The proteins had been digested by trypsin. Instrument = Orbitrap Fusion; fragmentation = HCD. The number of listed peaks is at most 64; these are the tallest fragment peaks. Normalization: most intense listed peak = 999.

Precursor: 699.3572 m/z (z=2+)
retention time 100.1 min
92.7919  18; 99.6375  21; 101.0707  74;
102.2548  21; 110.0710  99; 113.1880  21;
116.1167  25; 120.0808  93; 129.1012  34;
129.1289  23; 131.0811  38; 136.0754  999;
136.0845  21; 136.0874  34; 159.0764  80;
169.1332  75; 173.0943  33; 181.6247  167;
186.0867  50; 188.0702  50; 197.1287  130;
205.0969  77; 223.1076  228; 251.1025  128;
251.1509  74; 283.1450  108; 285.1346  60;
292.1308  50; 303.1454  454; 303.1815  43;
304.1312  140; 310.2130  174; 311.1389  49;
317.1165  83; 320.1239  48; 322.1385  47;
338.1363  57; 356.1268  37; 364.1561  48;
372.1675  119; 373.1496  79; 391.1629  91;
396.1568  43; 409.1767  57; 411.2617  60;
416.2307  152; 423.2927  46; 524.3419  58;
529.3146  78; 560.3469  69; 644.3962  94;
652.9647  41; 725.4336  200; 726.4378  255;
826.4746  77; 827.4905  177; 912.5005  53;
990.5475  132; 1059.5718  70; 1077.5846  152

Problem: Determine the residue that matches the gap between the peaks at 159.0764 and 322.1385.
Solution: Between the peaks lies a gap of 163.0621, matching tyrosine (Y), for which the residue mass is 163.0633.

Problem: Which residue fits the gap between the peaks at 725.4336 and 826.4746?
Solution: The distance between the peaks is 101.0410, which fits the residue mass of threonine (T), 101.0477.

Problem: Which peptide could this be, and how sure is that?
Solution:
#1 ASYSYTPVIIHF [confident]

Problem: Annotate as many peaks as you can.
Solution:
- y2, 303.1454
- y3, 416.2307
- y4, 529.3146
- y6, 725.4336
- y7, 826.4746
- b2, 159.0764
- b3, 322.1385
- b4, 409.1767
- y2-H2O, 285.1346
- b3-H2O, 304.1312
- b4-H2O, 391.1629
- a2, 131.0811
- int. PV-CO, 169.1332
- int. PV, 197.1287
- int. SY-CO, 223.1076
- int. SY, 251.1025
- int. IH, 251.1509
- int. PVI, 310.2130
- int. SYS-H2O, 320.1239
- int. SYS, 338.1363
- int. TPVI, 411.2617
- H immonium, 110.0710
- F immonium, 120.0808
- Y immonium, 136.0754

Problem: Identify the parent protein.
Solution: Dolichyl-diphosphooligosaccharide--protein glycosyltransferase subunit 1B (OST1B, Q9ZUA0), residues 205 to 216; it is shared, with other genes numbering 2.

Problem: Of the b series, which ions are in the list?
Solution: b2, b3 and b4.